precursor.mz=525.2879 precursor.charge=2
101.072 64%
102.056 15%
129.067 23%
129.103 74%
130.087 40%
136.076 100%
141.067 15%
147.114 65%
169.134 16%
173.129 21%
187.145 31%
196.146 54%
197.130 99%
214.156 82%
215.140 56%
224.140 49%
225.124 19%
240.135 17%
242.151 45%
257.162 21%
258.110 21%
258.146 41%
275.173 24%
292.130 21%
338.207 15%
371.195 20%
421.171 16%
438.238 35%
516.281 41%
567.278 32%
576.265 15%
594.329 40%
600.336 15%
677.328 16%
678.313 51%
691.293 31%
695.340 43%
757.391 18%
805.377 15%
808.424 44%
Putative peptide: QLIQEYQK - near certain, 99%
Modified residues: none; Error: +5.7 ppm; Matched intensity: 72%; Cleavages seen: 6 of 7; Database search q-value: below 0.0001; From protein: Elongation factor G, mitochondrial (MEF1, Q5AL45); Position in protein: 748-755
Labelled peaks:
- y1, 147.114
- y2, 275.173
- y3, 438.238
- y4, 567.278
- y5, 695.340
- y6, 808.424
- b2, 242.151
- y1-H2O, 129.103
- y1-NH3, 130.087
- y2-H2O, 257.162
- y2-NH3, 258.146
- y5-H2O, 677.328
- y5-NH3, 678.313
- b2-H2O, 224.140
- b2-NH3, 225.124
- b3-NH3, 338.207
- b5-H2O, 594.329
- b6-H2O, 757.391
- a1, 101.072
- a2, 214.156
- prec-H2O^2+, 516.281
- internal QE, 258.110
- internal YQ, 292.130
- internal IQE, 371.195
- internal QEY, 421.171
- immonium E, 102.056
- immonium Y, 136.076

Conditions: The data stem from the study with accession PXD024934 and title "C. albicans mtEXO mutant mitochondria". Species: Candida albicans. The sample: material: isolated mitochondria; extract: FASP trypsin digest. The enzyme used for digestion was trypsin. Precursors were fragmented using HCD; instrument: LTQ Orbitrap Elite.